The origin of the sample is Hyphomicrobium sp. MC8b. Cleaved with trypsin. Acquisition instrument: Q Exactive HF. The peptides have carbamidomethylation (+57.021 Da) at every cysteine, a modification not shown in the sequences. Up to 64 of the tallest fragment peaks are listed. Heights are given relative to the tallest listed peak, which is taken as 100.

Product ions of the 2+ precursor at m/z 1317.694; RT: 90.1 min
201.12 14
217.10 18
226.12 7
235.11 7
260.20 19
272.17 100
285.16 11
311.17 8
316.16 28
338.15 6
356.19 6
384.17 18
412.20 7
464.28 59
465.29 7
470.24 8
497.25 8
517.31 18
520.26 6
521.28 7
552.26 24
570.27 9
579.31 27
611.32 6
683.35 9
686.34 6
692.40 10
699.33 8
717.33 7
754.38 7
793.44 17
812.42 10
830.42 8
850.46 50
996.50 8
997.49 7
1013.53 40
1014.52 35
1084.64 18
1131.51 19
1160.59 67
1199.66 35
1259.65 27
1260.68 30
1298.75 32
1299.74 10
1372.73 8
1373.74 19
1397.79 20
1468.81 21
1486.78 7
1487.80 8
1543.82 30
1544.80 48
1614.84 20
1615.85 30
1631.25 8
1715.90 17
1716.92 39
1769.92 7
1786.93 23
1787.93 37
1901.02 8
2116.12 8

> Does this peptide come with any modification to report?
None to report.

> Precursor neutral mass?
2633.373 Da, the result of (m/z minus 1.00728) times 2.

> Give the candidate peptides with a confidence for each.
FSVWGGTLATAGNLVFYGTLDGFLK
Confidence: high

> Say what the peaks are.
217.10	b2-H2O
235.11	b2
260.20	y2
285.16	internal GNL
316.16	b3-H2O
356.19	internal AGNL
464.28	y4
520.26	b4
579.31	y5
692.40	y6
717.33	b7-H2O
793.44	y7
830.42	b8-H2O
850.46	y8
996.50	y9-NH3
1013.53	y9
1160.59	y10
1259.65	y11
1372.73	y12
1486.78	y13
1487.80	y13 M+1
1543.82	y14
1614.84	y15
1615.85	y15 M+1
1715.90	y16
1769.92	y17-NH3
1786.93	y17
1787.93	y17 M+1

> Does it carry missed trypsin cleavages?
Zero missed sites.

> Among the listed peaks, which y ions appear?
y2, y4, y5, y6, y7, y8, y9, y10, y11, y12, y13, y14, y15, y16 and y17.

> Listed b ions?
b2 and b4.